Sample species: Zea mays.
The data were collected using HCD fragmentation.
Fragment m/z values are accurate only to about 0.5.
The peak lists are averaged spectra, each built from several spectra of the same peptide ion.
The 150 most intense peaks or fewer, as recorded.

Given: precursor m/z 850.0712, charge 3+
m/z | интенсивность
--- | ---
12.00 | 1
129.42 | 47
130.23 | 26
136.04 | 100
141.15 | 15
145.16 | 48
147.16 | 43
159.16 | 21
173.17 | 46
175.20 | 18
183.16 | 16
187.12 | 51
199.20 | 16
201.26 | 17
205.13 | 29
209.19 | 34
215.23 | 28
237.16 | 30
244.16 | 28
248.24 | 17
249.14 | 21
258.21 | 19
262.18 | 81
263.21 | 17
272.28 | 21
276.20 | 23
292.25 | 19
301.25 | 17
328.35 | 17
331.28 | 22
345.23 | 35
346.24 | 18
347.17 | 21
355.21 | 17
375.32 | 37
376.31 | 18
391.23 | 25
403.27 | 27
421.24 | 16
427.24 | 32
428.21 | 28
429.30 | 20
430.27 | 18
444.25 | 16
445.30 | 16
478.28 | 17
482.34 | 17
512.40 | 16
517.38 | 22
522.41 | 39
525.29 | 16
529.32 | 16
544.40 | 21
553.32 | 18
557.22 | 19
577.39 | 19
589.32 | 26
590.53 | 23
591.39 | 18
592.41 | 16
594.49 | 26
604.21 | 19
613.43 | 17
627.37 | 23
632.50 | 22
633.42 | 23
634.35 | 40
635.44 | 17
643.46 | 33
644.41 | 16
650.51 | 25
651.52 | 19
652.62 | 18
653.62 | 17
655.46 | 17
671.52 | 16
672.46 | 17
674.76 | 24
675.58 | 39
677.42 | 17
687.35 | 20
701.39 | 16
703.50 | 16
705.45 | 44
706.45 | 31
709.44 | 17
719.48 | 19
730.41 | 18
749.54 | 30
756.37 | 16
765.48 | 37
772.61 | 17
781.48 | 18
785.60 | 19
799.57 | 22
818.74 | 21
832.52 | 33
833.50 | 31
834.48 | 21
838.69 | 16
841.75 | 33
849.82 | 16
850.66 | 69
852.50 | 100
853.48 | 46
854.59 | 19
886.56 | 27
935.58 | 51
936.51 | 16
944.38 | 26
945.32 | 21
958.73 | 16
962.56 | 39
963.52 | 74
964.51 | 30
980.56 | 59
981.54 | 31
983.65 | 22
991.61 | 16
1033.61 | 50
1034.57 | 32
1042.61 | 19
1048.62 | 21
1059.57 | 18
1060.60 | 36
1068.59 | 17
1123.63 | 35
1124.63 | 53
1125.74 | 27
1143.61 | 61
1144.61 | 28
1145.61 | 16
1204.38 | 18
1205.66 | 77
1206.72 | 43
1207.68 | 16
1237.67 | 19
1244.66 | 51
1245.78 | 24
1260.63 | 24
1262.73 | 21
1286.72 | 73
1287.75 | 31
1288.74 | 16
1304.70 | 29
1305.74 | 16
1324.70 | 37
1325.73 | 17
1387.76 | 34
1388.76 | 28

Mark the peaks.
immonium Y (136.04); a2+ (145.16); y1+ (147.16); b2+ (173.17); y2-H2O+ (244.16); y2+ (262.18); a3+ (292.25); y3+ (375.32); b4-H2O+ (403.27); b4+ (421.24); b9++ or b5-NH3+ (517.38); y4+ (522.41); y5-NH3+ (633.42); y5+ (650.51); y11++ or y17+++ (672.46); b13++ (703.50); y6+ (765.48); b7-H2O+ (781.48); b7+ (799.57); y7+ (852.50); y7+ isotope (853.48); b8+ (962.56); y8+ (980.56); y8+ isotope (981.54); b9+ (1033.61); b9+ isotope (1034.57); y9+ (1143.61); y9+ isotope (1144.61); b11+ (1205.66); b11+ isotope (1206.72); y10+ (1244.66); y10+ isotope (1245.78); b12+ (1304.70); b12+ isotope (1305.74)

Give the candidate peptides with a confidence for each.
TAFTIQHYAGDVTYQSDQFLDK
Confidence in the match: 0.99
Also possible: none found

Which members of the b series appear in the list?
b2, b4, b7, b8, b9, b11, b12 and b13.

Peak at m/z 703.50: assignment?
Peak m/z 703.50 -> b13++: the first 13 residues (TAFTIQHYAGDVT), charge 2+.

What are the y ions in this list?
y1, y2, y3, y4, y5, y6, y7, y8, y9 and y10.